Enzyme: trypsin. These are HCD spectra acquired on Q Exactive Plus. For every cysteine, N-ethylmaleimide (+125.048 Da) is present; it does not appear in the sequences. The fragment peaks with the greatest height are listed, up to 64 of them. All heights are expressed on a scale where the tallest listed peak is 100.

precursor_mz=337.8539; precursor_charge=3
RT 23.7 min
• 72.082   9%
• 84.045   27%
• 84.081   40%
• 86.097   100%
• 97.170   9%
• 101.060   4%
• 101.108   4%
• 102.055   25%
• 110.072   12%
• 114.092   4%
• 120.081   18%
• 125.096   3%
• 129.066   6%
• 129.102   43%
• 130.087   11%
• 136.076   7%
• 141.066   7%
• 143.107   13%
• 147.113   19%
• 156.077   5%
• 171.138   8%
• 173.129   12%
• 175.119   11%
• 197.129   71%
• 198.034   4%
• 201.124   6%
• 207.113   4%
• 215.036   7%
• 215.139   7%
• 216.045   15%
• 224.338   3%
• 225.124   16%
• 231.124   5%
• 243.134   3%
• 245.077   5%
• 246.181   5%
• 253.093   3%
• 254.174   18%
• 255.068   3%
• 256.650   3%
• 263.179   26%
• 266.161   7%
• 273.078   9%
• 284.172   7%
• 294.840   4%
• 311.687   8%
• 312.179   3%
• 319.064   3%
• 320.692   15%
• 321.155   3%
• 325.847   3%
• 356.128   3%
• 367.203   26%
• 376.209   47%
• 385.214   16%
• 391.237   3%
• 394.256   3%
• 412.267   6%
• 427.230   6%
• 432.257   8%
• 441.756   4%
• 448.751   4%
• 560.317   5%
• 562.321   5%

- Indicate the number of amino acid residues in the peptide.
  The peptide is 8 residues long.

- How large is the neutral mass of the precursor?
  The calculation (m/z − 1.00728) × 3 returns 1010.540 Da.

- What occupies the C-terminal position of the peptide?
  Lysine [K].

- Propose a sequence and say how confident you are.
  ELEDLKHK
Confidence: confident, 99%

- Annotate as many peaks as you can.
    84.045 imm E-H2O
  84.081 imm K-NH3
  86.097 imm L/I
  101.108 imm K
  102.055 a(1)
  110.072 imm H
  129.102 y(1)-H2O
  130.087 y(1)-NH3
  147.113 y(1)
  215.139 a(2)
  225.124 b(2)-H2O
  243.134 b(2)
  245.077 ED internal
  263.179 y(4)²⁺
  266.161 y(2)-H2O
  284.172 y(2)
  294.840 y(7)³⁺
  311.687 y(5)-H2O²⁺
  312.179 y(5)-NH3²⁺
  320.692 y(5)²⁺
  376.209 y(6)-H2O²⁺
  385.214 y(6)²⁺
  394.256 y(3)-H2O
  412.267 y(3)
  441.756 y(7)²⁺